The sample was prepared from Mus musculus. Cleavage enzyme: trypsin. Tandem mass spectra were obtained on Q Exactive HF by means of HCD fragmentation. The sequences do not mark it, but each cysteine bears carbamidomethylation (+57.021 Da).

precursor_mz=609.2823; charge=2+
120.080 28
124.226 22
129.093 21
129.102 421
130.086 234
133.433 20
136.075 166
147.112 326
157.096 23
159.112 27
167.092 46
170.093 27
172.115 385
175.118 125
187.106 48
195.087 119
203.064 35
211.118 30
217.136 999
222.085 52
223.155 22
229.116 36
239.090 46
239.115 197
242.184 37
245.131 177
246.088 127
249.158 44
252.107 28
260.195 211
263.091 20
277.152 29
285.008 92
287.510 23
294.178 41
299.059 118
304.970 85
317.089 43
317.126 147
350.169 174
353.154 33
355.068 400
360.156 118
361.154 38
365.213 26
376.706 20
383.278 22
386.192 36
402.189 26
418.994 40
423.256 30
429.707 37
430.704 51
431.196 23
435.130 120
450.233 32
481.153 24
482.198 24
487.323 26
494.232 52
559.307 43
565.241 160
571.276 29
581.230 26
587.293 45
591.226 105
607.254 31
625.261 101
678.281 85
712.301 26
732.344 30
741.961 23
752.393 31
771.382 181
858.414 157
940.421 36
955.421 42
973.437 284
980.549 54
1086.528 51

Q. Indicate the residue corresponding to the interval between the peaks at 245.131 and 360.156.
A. Taking the difference yields 115.025, in agreement with aspartate (D), residue mass 115.027.

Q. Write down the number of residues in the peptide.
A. It contains 11 residues.

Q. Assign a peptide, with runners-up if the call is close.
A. MLDSPSHTAMK
Confidence in the match: 99%

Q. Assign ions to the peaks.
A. 129.102 y1-H2O, 130.086 y1-NH3, 147.112 y1, 217.136 a2, 245.131 b2, 360.156 b3, 386.192 y7²⁺, 429.707 y8²⁺, 450.233 y4, 494.232 internal PSHTA, 587.293 y5, 771.382 y7, 858.414 y8, 940.421 b9, 955.421 y9-H2O, 973.437 y9, 1086.528 y10
Likely interfering peptide: THNEHLAGVLK (2+), giving 239.115 b2, 260.195 y2, 353.154 b3, 482.198 b4, 487.323 y5, 732.344 b6, 980.549 y9